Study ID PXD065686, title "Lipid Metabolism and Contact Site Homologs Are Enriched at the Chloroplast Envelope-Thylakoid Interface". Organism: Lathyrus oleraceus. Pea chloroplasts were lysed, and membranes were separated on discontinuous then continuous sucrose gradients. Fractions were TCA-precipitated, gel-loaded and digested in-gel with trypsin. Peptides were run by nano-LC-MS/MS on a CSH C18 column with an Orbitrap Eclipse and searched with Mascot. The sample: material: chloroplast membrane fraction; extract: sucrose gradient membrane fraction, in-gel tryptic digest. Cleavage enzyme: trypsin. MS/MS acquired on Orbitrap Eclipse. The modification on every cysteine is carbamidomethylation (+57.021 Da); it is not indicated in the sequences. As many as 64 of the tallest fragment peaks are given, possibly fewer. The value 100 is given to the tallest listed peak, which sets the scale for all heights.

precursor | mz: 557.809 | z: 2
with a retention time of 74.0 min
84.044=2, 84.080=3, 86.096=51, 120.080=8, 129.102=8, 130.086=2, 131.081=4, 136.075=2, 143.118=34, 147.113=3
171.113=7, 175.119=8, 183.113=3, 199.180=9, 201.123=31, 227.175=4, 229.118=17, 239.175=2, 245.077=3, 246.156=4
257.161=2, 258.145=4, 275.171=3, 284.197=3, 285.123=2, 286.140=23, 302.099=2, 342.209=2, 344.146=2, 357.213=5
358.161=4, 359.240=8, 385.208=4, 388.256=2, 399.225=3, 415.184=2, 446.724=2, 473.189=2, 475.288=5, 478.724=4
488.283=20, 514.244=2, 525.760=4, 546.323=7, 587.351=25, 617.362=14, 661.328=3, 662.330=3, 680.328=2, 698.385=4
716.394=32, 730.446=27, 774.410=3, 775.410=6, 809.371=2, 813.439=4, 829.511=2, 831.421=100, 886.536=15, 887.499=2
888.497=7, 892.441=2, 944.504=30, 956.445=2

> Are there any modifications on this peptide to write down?
The answer is no.

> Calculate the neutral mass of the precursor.
1113.603 Da, where the mass equals 2 times (m/z − 1.00728).

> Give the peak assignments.
175.119 [y1], 246.156 [y2], 359.240 [y3], 488.283 [y4], 587.351 [y5], 716.394 [y6], 831.421 [y7], 944.504 [y8], 171.113 [b2], 284.197 [b3], 399.225 [b4], 698.385 [y6-18], 143.118 [a2], 199.180 [internal LI-28], 201.123 [internal ID-28], 227.175 [internal LI], 229.118 [internal ID], 245.077 [internal DE], 344.146 [internal DEV], 358.161 [internal IDE], 473.189 [internal DEVE], 84.044 [Imm-E-18], 86.096 [Imm-L/I]

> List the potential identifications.
GLIDEVELAR (prob. 99%)

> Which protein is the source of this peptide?
Flavin mononucleotide hydrolase 1 (KIW84_033444, A0A9D4XVU8, Pisum sativum), residues 108 to 117 (other genes whose proteins hold it: 1).

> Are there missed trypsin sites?
Zero missed sites.

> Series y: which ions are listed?
y1, y2, y3, y4, y5, y6, y7 and y8.

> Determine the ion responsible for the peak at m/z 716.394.
You are looking at y6 at m/z 716.394, which corresponds to the last 6 residues (EVELAR), charge 1+.